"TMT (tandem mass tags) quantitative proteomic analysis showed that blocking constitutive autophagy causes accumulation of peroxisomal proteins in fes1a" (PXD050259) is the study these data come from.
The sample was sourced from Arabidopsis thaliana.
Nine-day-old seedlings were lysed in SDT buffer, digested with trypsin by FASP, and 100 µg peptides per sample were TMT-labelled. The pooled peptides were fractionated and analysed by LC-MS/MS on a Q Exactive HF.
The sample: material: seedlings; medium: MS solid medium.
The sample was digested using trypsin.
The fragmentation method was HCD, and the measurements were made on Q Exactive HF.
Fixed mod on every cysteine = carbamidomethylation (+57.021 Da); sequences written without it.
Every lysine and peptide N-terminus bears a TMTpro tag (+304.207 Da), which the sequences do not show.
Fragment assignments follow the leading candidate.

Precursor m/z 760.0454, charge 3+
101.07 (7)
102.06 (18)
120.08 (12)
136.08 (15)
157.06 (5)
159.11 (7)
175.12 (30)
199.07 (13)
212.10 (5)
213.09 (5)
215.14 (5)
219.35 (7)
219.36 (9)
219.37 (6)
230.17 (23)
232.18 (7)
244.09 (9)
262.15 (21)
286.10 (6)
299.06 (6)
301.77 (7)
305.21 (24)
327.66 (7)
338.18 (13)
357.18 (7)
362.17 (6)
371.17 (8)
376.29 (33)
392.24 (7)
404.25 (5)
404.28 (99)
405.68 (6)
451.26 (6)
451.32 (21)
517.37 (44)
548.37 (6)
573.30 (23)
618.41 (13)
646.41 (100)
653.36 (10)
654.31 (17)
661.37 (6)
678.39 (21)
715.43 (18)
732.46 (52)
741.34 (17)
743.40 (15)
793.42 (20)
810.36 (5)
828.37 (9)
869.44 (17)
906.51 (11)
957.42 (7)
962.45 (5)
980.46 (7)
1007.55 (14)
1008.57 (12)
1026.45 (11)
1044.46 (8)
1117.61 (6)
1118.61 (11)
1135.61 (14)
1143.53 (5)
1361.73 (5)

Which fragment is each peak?
101.07 [Imm-Q]; 102.06 [Imm-E]; 136.08 [Imm-Y]; 175.12 [y1]; 305.21 [intact tag]; 338.18 [y2]; 357.18 [internal LDQ]; 392.24 [b1]; 451.26 [y3]; 654.31 [b3]; 661.37 [y11^2]; 678.39 [y5]; 741.34 [b4]; 793.42 [y6]; 810.36 [b5-H2O]; 828.37 [b5]; 906.51 [y7]; 957.42 [b6]; 1007.55 [y8]; 1026.45 [b7-H2O]; 1044.46 [b7]; 1117.61 [y9-H2O]; 1135.61 [y9]; 1143.53 [b8]

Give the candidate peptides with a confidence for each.
1) SM[Oxidation]DSSESVQTLDQVIYR: 0.99

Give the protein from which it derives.
Callose synthase 2 (CALS2, Q9SL03), residues 1288 to 1304; the same sequence is also encoded elsewhere (other genes: 2).

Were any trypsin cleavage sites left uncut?
Count: 0.